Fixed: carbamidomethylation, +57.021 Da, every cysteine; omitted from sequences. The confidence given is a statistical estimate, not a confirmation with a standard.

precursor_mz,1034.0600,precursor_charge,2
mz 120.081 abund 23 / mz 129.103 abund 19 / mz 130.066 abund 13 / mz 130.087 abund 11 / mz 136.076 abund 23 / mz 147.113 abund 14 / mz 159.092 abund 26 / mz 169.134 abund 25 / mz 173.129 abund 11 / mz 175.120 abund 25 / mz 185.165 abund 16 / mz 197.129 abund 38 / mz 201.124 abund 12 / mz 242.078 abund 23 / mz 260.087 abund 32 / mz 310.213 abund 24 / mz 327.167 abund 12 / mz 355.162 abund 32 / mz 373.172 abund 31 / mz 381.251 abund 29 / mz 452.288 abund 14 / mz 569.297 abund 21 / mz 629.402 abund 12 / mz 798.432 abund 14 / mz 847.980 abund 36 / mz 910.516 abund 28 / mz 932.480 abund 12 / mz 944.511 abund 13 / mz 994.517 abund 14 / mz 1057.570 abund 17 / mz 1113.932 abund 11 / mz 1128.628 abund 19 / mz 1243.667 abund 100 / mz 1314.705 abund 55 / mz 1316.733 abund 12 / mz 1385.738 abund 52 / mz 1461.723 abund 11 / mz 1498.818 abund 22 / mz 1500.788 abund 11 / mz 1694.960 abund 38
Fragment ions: [(147.113, "y_1+ +K"), (1243.667, "y_10+"), (1314.705, "y_11+ +A"), (1385.738, "y_12+ +A"), (1498.818, "y_13+ +I"), (1694.960, "y_15+ +PV"), (847.980, "y_15++"), (260.087, "b_2+ +[+43.0058]-ES"), (373.172, "b_3+ +L"), (569.297, "b_5+ +PV"), (129.103, "y_1-H2O+"), (130.087, "y_1-NH3+"), (910.516, "y_7-H2O+"), (242.078, "b_2-H2O+"), (355.162, "b_3-H2O+"), (169.134, "internal-PV-CO"), (173.129, "internal-SL-CO"), (197.129, "internal-PV"), (201.124, "internal-SL"), (310.213, "internal-LPV"), (327.167, "internal-AAPS"), (381.251, "internal-PVIA"), (452.288, "internal-PVIAA"), (159.092, "immonium W")]
Likeliest peptide: [+43.0058]-ESLPVIAAPSMWTRPQIK (confidence 0.90)
PTMs: carbamylation on the N-terminus | Molecular formula: C93H151N25O26S | Error: +3.5 ppm | Intensity explained: 74% | Bonds covered: 7 of 17 | From protein: Golgi resident protein GCP60 (ACBD3, Q9H3P7) | Protein positions: 364-381 | Precursor neutral mass: 2066.105 Da

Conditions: The sample derives from Homo sapiens. The sample: run type: fraction series; strain: HEK293; material: cells; dose: 250 µg peptide; fraction: 06. Digestion protease: trypsin. Fragmentation type: HCD.